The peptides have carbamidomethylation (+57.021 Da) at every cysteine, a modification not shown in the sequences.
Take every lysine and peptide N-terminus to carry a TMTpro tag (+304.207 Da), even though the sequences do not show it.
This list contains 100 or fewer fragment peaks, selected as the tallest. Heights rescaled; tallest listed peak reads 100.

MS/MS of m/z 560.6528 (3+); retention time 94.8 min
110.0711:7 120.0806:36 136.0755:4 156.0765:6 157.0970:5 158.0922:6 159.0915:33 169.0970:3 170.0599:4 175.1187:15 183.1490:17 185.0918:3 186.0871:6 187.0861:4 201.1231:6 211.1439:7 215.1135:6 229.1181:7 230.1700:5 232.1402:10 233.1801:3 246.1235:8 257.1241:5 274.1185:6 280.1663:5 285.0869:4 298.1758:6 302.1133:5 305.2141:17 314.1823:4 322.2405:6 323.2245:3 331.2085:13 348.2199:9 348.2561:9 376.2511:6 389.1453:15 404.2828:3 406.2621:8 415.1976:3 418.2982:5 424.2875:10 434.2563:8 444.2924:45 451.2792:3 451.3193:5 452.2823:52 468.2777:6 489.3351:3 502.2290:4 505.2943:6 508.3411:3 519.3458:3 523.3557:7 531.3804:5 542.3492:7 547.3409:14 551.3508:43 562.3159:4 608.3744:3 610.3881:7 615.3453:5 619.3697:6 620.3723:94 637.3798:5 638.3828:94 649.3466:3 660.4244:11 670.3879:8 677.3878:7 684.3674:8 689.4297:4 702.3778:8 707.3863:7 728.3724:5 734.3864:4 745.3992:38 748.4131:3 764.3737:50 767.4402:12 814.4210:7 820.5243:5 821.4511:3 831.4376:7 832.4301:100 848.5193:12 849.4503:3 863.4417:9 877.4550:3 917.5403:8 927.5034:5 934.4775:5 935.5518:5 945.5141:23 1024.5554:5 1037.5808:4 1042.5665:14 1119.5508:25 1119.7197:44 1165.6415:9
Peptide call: FVSPLSWDLVGR
Confidence: confident, 99%
Other contenders: none
PTMs: only the fixed ones
Elemental formula: C73[13C]7H123N17[15N]2O20
Theoretical neutral mass: 1678.9367 Da
Mass error: -0.1 ppm
Bonds covered: 11 of 11
Organism: Rattus norvegicus
Precursor neutral mass: 1678.937 Da
Residues the ladder does not order: none
Fragment ions: 120.0806 is F immonium; 157.0970 is int(VG); 158.0922 is y1-NH3; 159.0915 is W immonium; 175.1187 is y1; 183.1490 is int(PL-CO); 185.0918 is int(SP); 201.1231 is int(LS); 211.1439 is int(PL); 215.1135 is y2-NH3; 229.1181 is int(DL); 232.1402 is y2; 246.1235 is int(SW-CO); 274.1185 is int(SW); 280.1663 is y5++; 298.1758 is int(SPL); 302.1133 is int(WD); 305.2141 is cleaved tag; 314.1823 is y3-NH3; 331.2085 is y3; 389.1453 is int(SWD); 415.1976 is int(WDL); 424.2875 is a1; 444.2924 is y4; 452.2823 is b1; 502.2290 is int(LSWD); 523.3557 is a2; 551.3508 is b2; 610.3881 is a3; 620.3723 is b3-H2O; 638.3828 is b3; 728.3724 is y6-NH3; 745.3992 is y6; 814.4210 is y7-H2O; 820.5243 is a5; 832.4301 is y7; 848.5193 is b5; 917.5403 is b6-H2O; 927.5034 is y8-H2O; 935.5518 is b6; 945.5141 is y8; 1024.5554 is y9-H2O; 1042.5665 is y9

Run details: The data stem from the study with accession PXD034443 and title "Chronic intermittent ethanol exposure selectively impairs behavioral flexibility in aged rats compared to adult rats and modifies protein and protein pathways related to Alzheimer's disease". Source species: Rattus norvegicus. The sample: material: hippocampus; time: aged (70 weeks old at start); tmt mix: ethanol gavage and water gavage rats; fraction: 19. Peptides were produced with trypsin as the protease. Spectra were acquired on Q Exactive HF.